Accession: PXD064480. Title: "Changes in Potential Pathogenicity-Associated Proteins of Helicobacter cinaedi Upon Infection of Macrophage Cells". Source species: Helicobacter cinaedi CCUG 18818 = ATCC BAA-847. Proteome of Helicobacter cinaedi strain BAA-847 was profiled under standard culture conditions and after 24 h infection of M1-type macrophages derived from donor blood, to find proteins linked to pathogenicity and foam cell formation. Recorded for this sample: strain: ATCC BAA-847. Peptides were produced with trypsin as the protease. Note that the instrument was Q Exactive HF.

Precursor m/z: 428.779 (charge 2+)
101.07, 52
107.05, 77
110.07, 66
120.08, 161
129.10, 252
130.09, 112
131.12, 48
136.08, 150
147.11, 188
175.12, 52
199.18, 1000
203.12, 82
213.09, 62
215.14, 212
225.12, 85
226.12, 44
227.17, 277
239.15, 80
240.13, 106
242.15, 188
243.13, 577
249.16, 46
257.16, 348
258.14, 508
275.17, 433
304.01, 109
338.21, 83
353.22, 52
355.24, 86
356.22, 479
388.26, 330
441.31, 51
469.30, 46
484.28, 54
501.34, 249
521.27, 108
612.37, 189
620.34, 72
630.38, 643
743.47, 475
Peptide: ILELIQK
Posterior probability: 99%
Elemental formula: C40H73N9O11 | Monoisotopic mass: 855.5430 Da | Share of listed intensity explained: 84% | Bond coverage: 6 of 6 | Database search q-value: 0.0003
Peak assignments: Imm-Q = 101.07; y1-18 = 129.10; y1-17 = 130.09; y1 = 147.11; a2 = 199.18; internal-LE-28 = 215.14; internal-LE-18 = 225.12; b2 = 227.17; internal-IQ = 242.15; internal-LE = 243.13; y2-18 = 257.16; y2-17 = 258.14; y2 = 275.17; b3-18 = 338.21; internal-LIQ = 355.24; b3 = 356.22; y3 = 388.26; a4 = 441.31; b4 = 469.30; internal-ELIQ = 484.28; y4 = 501.34; y5-18 = 612.37; y5 = 630.38; y6 = 743.47